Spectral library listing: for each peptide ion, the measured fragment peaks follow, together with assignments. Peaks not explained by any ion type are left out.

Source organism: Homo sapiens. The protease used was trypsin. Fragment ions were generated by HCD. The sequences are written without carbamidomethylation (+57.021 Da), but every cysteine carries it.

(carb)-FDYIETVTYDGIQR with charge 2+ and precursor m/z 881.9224
136.076 <100> "imm. Y"
306.109 <84> "b2"
473.284 <75> "y4"
469.172 <72> "b3"
852.421 <66> "y7"
1181.579 <56> "y10"
1052.535 <38> "y9"
191.081 <33> "b1"
951.488 <30> "y8"
120.081 <27> "imm. F"
1294.665 <24> "y11"
751.374 <21> "y6"
175.119 <21> "y1"
1163.566 <20> "y10-H2O"
441.177 <19> "a3"
163.087 <14> "a1"
201.123 <11> "internal-TV"
582.250 <10> "b4"
243.134 <10> "internal-IE"
392.184 <7> "internal-DYI"
Match probability: 99%

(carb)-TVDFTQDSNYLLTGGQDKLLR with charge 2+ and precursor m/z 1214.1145
987.557 <100> "y9"
359.156 <81> "b3"
1100.641 <80> "y10"
529.381 <66> "y4"
886.510 <62> "y8"
1577.870 <41> "y14"
1692.889 <40> "y15"
226.119 <37> "b2-H2O"
175.119 <35> "y1"
1376.786 <33> "y12"
145.061 <32> "b1"
506.224 <24> "b4"
607.271 <24> "b5"
1490.836 <23> "y13"
401.287 <19> "y3"
288.202 <17> "y2"
345.139 <17> "internal-TQD"
1921.985 <16> "y17"
589.264 <15> "b5-H2O"
478.231 <14> "a4"
120.080 <14> "imm. F"
644.411 <14> "y5"
829.493 <13> "y7"
492.207 <13> "internal-DFTQ"
235.108 <12> "internal-DF-CO"
463.220 <12> "internal-VDFT"
364.150 <11> "internal-DFT"
230.114 <11> "internal-TQ"
244.129 <10> "b2"
263.103 <9> "internal-DF"
1082.641 <9> "y10-H2O"
249.123 <9> "internal-FT"
215.103 <8> "internal-VD"
377.182 <8> "internal-FTQ"
445.168 <7> "internal-QDSN"
961.501 <5> "y17²⁺"
970.538 <5> "y9-NH3"
Match probability: 99%